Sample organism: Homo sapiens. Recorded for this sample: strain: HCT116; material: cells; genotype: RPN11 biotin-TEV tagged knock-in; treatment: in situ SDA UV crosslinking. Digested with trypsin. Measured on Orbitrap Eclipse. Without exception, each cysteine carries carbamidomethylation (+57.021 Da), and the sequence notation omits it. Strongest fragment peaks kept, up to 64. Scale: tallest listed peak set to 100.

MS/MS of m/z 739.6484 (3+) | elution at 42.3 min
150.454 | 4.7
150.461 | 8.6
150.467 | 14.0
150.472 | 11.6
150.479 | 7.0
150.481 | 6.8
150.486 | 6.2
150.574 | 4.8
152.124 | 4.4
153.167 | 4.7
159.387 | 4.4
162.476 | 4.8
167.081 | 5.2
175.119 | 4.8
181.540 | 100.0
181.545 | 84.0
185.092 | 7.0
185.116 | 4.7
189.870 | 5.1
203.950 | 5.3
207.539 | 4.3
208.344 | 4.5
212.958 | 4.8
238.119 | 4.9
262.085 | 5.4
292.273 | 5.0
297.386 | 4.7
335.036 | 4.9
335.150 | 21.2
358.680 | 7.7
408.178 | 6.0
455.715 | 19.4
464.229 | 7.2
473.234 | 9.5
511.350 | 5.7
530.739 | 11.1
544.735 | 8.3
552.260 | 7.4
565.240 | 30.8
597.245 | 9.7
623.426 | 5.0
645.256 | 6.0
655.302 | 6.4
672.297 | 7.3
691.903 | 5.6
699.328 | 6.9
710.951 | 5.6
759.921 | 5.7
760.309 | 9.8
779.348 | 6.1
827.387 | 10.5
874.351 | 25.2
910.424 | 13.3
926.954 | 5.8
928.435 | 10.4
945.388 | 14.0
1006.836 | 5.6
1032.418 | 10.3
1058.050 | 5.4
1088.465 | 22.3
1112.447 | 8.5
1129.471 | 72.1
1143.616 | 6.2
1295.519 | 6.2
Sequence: M(ox)GPHIFQTCPSANYFDCR
Estimated confidence: 80%
Alternatives: MGP(ox)HIFQTCPSANYFDCR 10%; MGPH(ox)IFQTCPSANYFDCR 10%
The fragments leave the site open.
Protein's organism: Homo sapiens
Interpreted peaks for the leading candidate:
- y9, 1129.47
- y9++, 565.24
- y6, 874.35
- b9, 1088.47
- y2, 335.15
- b8-H2O++, 455.72
- y7, 945.39
- b8-H2O, 910.42
- b7, 827.39
- b8, 928.44
- y8, 1032.42
- y5, 760.31
- y4, 597.25
- y9-NH3, 1112.45
- b9++, 544.74
- b5, 552.26
- b12++, 672.30
- internal PS, 185.09
- b6, 699.33
- y10++, 645.26
- internal TC, 262.09
- internal PS-H2O, 167.08
- b3-CH4SO, 238.12
- y1, 175.12